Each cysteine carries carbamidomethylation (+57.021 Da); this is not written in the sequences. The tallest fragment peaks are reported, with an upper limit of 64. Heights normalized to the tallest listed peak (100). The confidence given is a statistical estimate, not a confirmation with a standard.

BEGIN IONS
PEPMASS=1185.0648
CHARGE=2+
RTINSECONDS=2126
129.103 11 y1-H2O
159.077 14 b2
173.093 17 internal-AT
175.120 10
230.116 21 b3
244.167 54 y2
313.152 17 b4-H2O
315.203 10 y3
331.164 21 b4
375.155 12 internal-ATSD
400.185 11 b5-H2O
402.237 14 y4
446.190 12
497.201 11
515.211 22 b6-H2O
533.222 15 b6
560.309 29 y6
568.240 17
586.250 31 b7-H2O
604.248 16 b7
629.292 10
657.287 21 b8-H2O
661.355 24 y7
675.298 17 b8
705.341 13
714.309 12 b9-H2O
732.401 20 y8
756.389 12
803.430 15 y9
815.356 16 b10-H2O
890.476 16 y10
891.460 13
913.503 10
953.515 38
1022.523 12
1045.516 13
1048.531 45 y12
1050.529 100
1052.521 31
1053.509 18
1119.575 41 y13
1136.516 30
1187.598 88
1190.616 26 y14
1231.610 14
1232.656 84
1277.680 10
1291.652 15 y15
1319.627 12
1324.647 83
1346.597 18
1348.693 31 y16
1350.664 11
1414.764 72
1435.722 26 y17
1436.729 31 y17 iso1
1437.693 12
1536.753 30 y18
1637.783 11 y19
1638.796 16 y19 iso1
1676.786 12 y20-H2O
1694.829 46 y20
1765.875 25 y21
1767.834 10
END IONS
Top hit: SAATSDAAGTTSGTAAGTSAATGTSAPK (almost certain, 99%)
Mods: none
Elemental formula: C93H157N29O43
Mass error: +6.8 ppm
Intensity explained: 52%
Backbone bonds with an ion: 22 of 27
Organism: Candida albicans
Order not fixed by the main ion series: S1-A2, S5-D6, G17-T18, G23-T24, P27-K28

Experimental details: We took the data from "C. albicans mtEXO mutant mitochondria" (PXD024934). This one is from Candida albicans. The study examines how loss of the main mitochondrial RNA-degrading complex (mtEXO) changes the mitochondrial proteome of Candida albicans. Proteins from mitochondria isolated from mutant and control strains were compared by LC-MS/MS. Sample details: material: isolated mitochondria; extract: FASP trypsin digest. The protease used was trypsin. Which instrument and fragmentation? LTQ Orbitrap Elite and HCD.